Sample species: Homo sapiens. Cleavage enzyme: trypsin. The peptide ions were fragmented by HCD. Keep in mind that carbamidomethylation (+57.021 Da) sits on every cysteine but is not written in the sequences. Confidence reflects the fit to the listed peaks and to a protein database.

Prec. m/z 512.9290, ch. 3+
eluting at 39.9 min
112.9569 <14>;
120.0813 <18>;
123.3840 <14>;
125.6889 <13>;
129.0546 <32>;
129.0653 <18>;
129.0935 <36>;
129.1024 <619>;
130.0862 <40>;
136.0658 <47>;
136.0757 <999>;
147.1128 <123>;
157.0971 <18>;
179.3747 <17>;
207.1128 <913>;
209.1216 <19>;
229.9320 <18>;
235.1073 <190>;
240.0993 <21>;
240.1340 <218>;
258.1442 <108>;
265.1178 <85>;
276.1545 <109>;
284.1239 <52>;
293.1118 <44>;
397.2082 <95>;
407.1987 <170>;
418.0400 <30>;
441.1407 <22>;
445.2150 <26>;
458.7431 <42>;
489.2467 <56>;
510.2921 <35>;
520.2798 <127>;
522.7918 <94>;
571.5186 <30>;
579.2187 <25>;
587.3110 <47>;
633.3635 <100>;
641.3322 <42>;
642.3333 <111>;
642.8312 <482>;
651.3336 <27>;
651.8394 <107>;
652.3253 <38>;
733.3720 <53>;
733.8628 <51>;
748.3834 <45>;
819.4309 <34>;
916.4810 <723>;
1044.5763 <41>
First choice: AYEQ[+0.9840]KPADLLMEK - high
PTMs: deamidation on Q4; Formula: C68H109N15O23S; Calculated mass: 1535.7541 Da; Error: +7.2 ppm; Cleavages seen: 12 of 12; Order not shown by the fragments: none
Peak identities: {"y1-18": 129.1024, "y1-17": 130.0862, "Y immonium": 136.0757, "y1": 147.1128, "a2": 207.1128, "b2": 235.1073, "y2-18": 258.1442, "int YE-28": 265.1178, "y2": 276.1545, "int PAD": 284.1239, "int YE": 293.1118, "int PADL": 397.2082, "y3": 407.1987, "y8^2": 458.7431, "y12^3": 489.2467, "int PADLL": 510.2921, "y4": 520.2798, "y9^2": 522.7918, "y10^2": 587.3110, "y5": 633.3635, "int PADLLM": 641.3322, "y11-18^2": 642.8312, "y11^2": 651.8394, "y12^2": 733.3720, "y6": 748.3834, "y7": 819.4309, "y8": 916.4810, "y9": 1044.5763}